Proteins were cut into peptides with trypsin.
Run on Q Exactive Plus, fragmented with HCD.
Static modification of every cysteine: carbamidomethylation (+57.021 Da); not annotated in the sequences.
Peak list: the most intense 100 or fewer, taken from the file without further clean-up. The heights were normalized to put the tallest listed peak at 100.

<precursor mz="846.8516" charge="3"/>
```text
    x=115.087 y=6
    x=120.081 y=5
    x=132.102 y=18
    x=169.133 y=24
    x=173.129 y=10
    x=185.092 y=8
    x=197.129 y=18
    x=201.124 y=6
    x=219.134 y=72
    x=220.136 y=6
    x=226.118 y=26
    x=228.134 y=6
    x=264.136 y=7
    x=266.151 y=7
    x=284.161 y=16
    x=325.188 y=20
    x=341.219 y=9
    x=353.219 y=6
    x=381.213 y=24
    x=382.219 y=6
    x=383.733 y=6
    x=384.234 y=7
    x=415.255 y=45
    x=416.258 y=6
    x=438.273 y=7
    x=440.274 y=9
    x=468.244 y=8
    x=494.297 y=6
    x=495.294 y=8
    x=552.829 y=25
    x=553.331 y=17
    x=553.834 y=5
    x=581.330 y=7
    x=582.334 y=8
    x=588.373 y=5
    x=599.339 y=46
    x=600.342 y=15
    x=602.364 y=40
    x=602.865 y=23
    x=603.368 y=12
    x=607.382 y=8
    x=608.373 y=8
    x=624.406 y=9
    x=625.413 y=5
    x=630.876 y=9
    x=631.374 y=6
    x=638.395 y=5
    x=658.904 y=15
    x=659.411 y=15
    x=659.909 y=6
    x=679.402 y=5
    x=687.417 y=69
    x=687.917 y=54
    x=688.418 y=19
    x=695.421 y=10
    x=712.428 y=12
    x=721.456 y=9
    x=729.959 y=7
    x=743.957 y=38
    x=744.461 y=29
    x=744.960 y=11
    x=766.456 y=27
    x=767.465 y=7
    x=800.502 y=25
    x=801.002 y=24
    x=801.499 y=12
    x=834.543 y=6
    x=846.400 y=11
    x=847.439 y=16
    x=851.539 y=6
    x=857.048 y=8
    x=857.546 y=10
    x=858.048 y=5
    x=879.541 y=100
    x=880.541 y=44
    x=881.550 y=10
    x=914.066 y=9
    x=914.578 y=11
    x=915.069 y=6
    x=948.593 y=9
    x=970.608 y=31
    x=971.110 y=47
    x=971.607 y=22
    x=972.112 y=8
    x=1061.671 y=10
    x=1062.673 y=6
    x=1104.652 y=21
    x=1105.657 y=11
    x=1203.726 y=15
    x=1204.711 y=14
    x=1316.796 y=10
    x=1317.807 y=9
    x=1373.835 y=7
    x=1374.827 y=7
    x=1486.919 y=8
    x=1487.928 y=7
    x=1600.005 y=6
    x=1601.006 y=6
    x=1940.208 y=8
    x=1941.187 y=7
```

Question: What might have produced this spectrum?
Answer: RPLSQLALPQVLGLILNLPSPVSL (confidence 0.99)

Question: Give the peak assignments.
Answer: 132.10: y1; 169.13: int(PV-28); 185.09: int(PS); 197.13: int(PV); 201.12: y2-18; 219.13: y2; 220.14: y2 isotope; 226.12: int(PQ); 228.13: int(QV); 266.15: int(SPV-18); 284.16: int(SPV); 325.19: int(PQV); 341.22: int(QVL); 381.21: int(PSPV); 382.22: int(PSPV) isotope; 383.73: b7(2+); 415.26: y4; 416.26: y4 isotope; 438.27: int(LPQV); 440.27: b8(2+); 468.24: int(PSPVS); 495.29: int(PQVLG); 552.83: b10(2+); 553.33: b10(2+) isotope; 553.83: b10(2+) 2nd isotope; 581.33: y6-18; 582.33: b5; 599.34: y6; 600.34: y6 isotope; 602.36: b11(2+); 602.87: b11(2+) isotope; 603.37: b11(2+) 2nd isotope; 608.37: int(PQVLGL); 658.90: b12(2+); 659.41: b12(2+) isotope; 659.91: b12(2+) 2nd isotope; 687.42: b13(2+); 687.92: b13(2+) isotope; 688.42: b13(2+) 2nd isotope; 695.42: b6; 712.43: y7; 743.96: b14(2+); 744.46: b14(2+) isotope; 744.96: b14(2+) 2nd isotope; 766.46: b7; 767.47: b7 isotope; 800.50: b15(2+); 801.00: b15(2+) isotope; 801.50: b15(2+) 2nd isotope; 857.05: b16(2+); 857.55: b16(2+) isotope; 858.05: b16(2+) 2nd isotope; 879.54: b8; 880.54: b8 isotope; 881.55: b8 2nd isotope; 914.07: b17(2+); 970.61: b18(2+); 971.11: b18(2+) isotope; 971.61: b18(2+) 2nd isotope; 972.11: b18(2+) 3rd isotope; 1104.65: b10; 1105.66: b10 isotope; 1203.73: b11; 1316.80: b12; 1317.81: b12 isotope; 1373.84: b13; 1486.92: b14; 1487.93: b14 isotope; 1600.01: b15; 1601.01: b15 isotope; 1940.21: b18

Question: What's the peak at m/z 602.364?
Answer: It is b11(2+) at m/z 602.364: the first 11 residues (RPLSQLALPQV), charge 2+.

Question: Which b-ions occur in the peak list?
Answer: b5, b6, b7, b8, b10, b11, b12, b13, b14, b15, b16, b17 and b18.

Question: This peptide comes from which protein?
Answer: Josephin-2 (JOSD2, Q8TAC2), residues 91 to 114.